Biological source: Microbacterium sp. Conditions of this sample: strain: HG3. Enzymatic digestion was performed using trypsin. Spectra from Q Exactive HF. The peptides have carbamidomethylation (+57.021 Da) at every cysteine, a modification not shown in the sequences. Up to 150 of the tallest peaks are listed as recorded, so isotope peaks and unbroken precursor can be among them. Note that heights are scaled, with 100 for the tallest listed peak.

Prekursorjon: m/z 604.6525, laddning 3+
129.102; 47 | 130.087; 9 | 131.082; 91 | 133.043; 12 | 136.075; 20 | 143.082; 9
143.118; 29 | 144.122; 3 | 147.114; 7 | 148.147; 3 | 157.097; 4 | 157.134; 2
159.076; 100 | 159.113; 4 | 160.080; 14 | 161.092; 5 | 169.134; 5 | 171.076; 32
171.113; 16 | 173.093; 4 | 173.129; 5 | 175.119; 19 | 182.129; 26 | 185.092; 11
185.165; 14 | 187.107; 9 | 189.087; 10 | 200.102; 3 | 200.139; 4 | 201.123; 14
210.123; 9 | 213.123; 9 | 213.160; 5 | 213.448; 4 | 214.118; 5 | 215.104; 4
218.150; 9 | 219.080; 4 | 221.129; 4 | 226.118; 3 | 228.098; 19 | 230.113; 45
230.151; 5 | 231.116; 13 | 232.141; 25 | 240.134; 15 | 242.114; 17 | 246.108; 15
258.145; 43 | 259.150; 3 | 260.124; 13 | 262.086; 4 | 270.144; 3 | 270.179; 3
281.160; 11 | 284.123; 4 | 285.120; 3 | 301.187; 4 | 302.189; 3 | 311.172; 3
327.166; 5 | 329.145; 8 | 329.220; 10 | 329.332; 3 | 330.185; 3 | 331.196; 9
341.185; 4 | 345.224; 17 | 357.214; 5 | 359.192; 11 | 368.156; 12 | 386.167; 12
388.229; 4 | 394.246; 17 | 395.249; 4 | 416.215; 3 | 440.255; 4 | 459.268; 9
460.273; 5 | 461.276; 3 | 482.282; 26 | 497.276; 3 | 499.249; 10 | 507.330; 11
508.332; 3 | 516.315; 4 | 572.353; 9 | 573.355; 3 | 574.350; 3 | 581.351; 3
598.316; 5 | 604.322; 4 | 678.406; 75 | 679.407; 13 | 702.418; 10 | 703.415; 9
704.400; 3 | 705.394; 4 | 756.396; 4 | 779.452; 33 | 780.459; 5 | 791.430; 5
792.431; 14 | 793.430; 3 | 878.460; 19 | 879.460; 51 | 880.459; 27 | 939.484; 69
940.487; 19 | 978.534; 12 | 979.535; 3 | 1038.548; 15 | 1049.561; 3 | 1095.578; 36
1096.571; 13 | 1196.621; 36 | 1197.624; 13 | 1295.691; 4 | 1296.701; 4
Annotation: 175.12: y1 +R, 232.14: y2 +G, 345.22: y3 +L, 482.28: y4 +H, 581.35: y5 +V, 678.41: y6 +P, 779.45: y7 +T, 939.48: y8 +C, 1038.55: y9 +V, 1095.58: y10 +G, 1196.62: y11 +T, 1295.69: y12 +V, 159.08: b2 +SA, 260.12: b3 +T, 331.20: y6-NH3++, 242.11: b3-H2O, 329.15: b4-H2O, 386.17: b5-H2O, 499.25: b6-H2O, 598.32: b7-H2O, 756.40: b9-H2O, 131.08: a2, 129.10: internal-GV-CO, 143.12: internal-GL-CO, 157.10: internal-GV, 161.09: internal-TS-CO, 171.08: internal-TS-H2O, 171.11: internal-GL, 173.09: internal-AT, 173.13: internal-VT-CO, 185.17: internal-LV-CO, 189.09: internal-TS, 201.12: internal-VT, 213.16: internal-LV, 228.10: internal-TSG-H2O, 240.13: internal-SGL-H2O, 246.11: internal-TSG, 258.15: internal-SGL, 262.09: internal-CT, 270.18: internal-GLV, 357.21: internal-SGLV, 359.19: internal-TSGL, 133.04: immonium C(cam), 144.12: internal-GL-CO M+1, 160.08: b2 M+1, 259.15: internal-SGL M+1, 679.41: y6 M+1, 780.46: y7 M+1, 940.49: y8 M+1, 1197.62: y11 M+1, 1296.70: y12 M+1
Best match: SATSGLVTGVCTPVHLGR, near certain
Molecular formula: C76H130N24O25S | Monoisotopic mass: 1810.9360 Da | Precursor mass error: -0.2 ppm | Explained intensity: 65% | Bonds covered: 14 of 17 | Neutral mass: 1810.936 Da | Order not fixed by the main ion series: S1-A2, S4-L6